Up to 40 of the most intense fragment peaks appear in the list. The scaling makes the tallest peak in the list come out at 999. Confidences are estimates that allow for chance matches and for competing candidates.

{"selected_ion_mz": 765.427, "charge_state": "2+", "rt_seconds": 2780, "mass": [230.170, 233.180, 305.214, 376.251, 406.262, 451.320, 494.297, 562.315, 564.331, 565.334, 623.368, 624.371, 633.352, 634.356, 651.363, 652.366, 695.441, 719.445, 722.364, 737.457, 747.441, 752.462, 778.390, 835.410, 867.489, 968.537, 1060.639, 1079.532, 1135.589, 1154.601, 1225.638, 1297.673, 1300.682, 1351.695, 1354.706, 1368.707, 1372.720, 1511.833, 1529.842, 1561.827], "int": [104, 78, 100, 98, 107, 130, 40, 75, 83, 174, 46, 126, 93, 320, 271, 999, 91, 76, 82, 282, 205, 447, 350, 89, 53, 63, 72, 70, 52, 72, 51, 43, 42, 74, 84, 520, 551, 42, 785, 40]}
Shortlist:
  [+304.2071]-AGETDGPFK[+304.2071]	almost certain
Monoisotopic mass: 1528.8383 Da | Matched intensity: 34% | Backbone bonds with an ion: 6 of 8 | From protein: Mannose-P-dolichol utilization defect 1 protein (Mpdu1, A6HFS6) | Location: 2-10 | Species: Rattus norvegicus | Residues the ladder does not order: G2-E3, P7-F8
Fragment annotation: y1 = 451.320; y3 = 695.441; y4 = 752.462; y5 = 867.489; y6 = 968.537; y8 = 1154.601; b1 = 376.251; b3 = 562.315; b5 = 778.390; b6 = 835.410; b8 = 1079.532; precursor = 1529.842; whole tag = 305.214

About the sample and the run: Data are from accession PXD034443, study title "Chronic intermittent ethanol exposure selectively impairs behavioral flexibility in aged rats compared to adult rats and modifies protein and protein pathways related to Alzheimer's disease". Species: Rattus norvegicus. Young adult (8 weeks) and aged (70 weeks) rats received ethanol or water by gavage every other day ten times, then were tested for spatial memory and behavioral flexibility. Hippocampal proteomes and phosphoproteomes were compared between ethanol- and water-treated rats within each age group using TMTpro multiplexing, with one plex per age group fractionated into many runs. Recorded for this sample: material: hippocampus; time: aged (70 weeks old at start); tmt mix: ethanol gavage and water gavage rats; fraction: 22. Digestion was done with trypsin. The spectra were recorded on Q Exactive HF.